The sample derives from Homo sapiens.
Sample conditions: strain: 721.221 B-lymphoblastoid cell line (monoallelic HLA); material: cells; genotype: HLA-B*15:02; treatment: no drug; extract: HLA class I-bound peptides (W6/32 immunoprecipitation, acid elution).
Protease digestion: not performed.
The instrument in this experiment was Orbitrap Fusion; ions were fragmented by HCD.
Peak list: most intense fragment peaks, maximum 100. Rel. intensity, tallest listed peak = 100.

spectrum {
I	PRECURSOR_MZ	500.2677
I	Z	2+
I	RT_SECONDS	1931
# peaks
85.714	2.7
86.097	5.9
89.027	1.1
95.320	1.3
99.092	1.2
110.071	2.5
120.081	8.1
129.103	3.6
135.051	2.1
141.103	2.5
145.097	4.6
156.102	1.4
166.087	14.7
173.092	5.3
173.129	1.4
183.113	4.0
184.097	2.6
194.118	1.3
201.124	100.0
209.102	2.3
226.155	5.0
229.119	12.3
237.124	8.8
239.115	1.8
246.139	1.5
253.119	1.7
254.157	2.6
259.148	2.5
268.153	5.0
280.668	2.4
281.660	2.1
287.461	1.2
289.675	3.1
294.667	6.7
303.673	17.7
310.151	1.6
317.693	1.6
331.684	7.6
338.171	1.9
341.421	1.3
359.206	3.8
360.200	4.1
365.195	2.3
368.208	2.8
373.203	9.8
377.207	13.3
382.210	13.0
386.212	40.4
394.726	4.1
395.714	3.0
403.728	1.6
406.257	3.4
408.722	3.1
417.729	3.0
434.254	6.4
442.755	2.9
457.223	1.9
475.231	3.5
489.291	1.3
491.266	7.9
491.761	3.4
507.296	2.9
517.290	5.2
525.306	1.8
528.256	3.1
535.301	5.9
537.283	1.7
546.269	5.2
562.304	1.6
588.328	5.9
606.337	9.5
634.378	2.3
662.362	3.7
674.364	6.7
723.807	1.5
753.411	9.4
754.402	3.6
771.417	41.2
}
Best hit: DLPKAHTAF (0.99)
PTMs: none | Calculated mass: 998.5185 Da | Explained intensity: 75% | Protein match: Lanosterol synthase (LSS, P48449) | Precursor neutral mass: 998.521 Da | Residues whose order the peaks leave open: none
Labelled peaks:
  166.087 y1
  237.124 y2
  338.171 y3
  475.231 y4
  546.269 y5
  674.364 y6
  771.417 y7
  386.212 y7^2+
  442.755 y8^2+
  229.119 b2
  525.306 b5
  662.362 b6
  331.684 b6^2+
  382.210 b7^2+
  417.729 b8^2+
  457.223 y4-H2O
  528.256 y5-H2O
  753.411 y7-H2O
  377.207 y7-H2O^2+
  507.296 b5-H2O
  373.203 b7-H2O^2+
  408.722 b8-H2O^2+
  201.124 a2
  491.266 parent-H2O^2+
  145.097 int. TA-CO
  173.092 int. TA
  209.102 int. AH
  226.155 int. PK
  239.115 int. HT
  310.151 int. AHT
  434.254 int. PKAH
  535.301 int. PKAHT
  606.337 int. PKAHTA
  86.097 L/I immonium
  110.071 H immonium
  120.081 F immonium